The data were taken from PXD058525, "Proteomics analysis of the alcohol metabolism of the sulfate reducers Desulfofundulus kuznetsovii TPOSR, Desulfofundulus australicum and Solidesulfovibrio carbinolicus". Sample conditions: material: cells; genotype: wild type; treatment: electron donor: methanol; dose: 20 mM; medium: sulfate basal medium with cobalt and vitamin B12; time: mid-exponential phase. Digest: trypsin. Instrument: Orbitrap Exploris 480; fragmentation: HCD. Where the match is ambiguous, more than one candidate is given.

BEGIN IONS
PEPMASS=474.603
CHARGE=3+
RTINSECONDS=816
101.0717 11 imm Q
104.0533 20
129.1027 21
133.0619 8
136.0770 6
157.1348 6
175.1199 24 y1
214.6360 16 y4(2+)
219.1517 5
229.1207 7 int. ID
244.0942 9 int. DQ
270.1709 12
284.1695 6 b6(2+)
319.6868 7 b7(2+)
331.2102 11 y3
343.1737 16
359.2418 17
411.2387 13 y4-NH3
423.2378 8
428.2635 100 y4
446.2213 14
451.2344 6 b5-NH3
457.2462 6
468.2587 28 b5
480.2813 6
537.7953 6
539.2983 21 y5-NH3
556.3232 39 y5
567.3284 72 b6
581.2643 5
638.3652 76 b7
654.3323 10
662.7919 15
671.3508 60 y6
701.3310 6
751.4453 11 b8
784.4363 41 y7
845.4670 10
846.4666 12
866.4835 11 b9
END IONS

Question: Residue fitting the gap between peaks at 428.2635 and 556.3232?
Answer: The gap equals 128.0597 and corresponds to glutamine (Q), which has a residue mass of 128.0586.

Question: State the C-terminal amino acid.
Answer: Residue: arginine (R).

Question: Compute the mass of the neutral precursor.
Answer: 1420.787 Da, calculated as (m/z − 1.00728) × 3.

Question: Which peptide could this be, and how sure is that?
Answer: KPAGNVAIDQPGVR
Estimated confidence: very strong, 99%
Could also be: -

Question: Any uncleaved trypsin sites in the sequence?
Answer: None present.

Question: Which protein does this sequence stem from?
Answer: peptidoglycan lytic exotransglycosylase (C3Y92_03270, A0A4P6HIS2, Solidesulfovibrio carbinolicus), residues 101 to 114.

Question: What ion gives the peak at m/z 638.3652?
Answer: What appears at m/z 638.3652 is b7, namely the first 7 residues (KPAGNVA), charge 1+.

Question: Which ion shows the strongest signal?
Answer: The signal at m/z 428.2635 is annotated y4: the last 4 residues (PGVR), charge 1+.